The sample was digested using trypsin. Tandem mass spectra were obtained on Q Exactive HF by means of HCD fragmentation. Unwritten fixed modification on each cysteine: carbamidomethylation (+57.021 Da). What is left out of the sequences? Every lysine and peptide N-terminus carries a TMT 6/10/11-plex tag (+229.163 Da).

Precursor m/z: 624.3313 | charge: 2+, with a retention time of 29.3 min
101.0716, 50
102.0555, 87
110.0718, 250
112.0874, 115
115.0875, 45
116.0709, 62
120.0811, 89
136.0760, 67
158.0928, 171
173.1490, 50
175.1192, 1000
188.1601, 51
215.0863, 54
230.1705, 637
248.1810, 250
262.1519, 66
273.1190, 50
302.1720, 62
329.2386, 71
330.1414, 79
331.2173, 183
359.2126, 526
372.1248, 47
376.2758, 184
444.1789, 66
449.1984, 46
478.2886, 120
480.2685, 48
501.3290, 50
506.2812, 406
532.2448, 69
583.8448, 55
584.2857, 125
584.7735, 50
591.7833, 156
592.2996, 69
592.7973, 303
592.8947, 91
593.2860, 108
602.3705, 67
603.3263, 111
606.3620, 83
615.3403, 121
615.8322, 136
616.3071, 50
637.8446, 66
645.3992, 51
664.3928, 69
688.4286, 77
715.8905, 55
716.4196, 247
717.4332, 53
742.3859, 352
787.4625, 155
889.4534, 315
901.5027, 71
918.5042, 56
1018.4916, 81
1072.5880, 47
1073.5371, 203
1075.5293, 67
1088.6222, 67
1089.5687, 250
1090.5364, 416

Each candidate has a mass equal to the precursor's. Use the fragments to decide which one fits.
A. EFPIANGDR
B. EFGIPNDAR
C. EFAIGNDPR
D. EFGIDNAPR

(A)
In terms of matched b and y ions, the counts are 10 for A, 6 for B, 6 for C and 6 for D.

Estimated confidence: 0.99
Fragment ions: 102.06 [imm. E] | 112.09 [imm. R-NH3] | 120.08 [imm. F] | 158.09 [y_1-NH3] | 175.12 [y_1] | 230.17 [cleaved tag] | 273.12 [y_2-NH3] | 330.14 [y_3-NH3] | 331.22 [a_1] | 359.21 [b_1] | 444.18 [y_4-NH3] | 478.29 [a_2] | 506.28 [b_2] | 532.24 [y_5] | 688.43 [a_4] | 716.42 [b_4] | 742.39 [y_7] | 787.46 [b_5] | 889.45 [y_8] | 901.50 [b_6] | 1073.54 [b_8]